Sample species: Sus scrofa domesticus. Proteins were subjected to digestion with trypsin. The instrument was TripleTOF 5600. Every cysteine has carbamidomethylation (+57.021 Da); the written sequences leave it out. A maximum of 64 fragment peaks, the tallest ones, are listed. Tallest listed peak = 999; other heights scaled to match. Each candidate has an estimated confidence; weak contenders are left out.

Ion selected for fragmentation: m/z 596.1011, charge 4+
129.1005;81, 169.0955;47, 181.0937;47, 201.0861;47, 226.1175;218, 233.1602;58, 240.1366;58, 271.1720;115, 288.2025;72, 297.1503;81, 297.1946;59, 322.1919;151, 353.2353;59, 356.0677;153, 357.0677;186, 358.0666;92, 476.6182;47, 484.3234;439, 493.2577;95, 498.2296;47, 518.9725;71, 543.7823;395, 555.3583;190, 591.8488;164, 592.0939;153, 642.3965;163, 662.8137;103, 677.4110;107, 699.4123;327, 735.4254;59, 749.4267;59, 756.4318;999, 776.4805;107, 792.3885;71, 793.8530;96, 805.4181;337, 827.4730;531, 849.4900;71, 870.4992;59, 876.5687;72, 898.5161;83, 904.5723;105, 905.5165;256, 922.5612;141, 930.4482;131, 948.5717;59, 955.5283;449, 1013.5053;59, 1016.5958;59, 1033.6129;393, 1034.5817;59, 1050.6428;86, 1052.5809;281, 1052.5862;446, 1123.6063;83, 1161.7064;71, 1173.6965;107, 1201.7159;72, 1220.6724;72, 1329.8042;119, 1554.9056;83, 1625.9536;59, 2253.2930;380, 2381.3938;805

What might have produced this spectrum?
KPVRPQVVEKPAPGAAGGSAPVLR
Estimated confidence: 99%
Alternative assignments: -

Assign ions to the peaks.
169.10 -> int PA, 226.12 -> int PQ, 271.17 -> y2-NH3, 288.20 -> y2, 484.32 -> y4, 518.97 -> b15^3+, 555.36 -> y5, 591.85 -> parent-NH3^4+, 642.40 -> y6, 677.41 -> int PVRPQV, 699.41 -> y7, 756.43 -> y8, 827.47 -> y9, 870.50 -> b18^2+, 898.52 -> y10, 904.57 -> b8, 955.53 -> y11, 1016.60 -> b9-NH3, 1033.61 -> b9, 1034.58 -> y12-H2O, 1052.59 -> y12, 1123.61 -> y13, 1161.71 -> b10, 1220.67 -> y14, 1329.80 -> b12, 1554.91 -> b15, 1625.95 -> b16, 2253.29 -> y23

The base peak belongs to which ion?
mz=756.4318; ion=y8; description=the last 8 residues (GGSAPVLR), charge 1+

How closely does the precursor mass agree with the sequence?
Taking 596.0999 as the calculated m/z, the error equals +2.1 ppm.

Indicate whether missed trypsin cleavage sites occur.
No missed sites.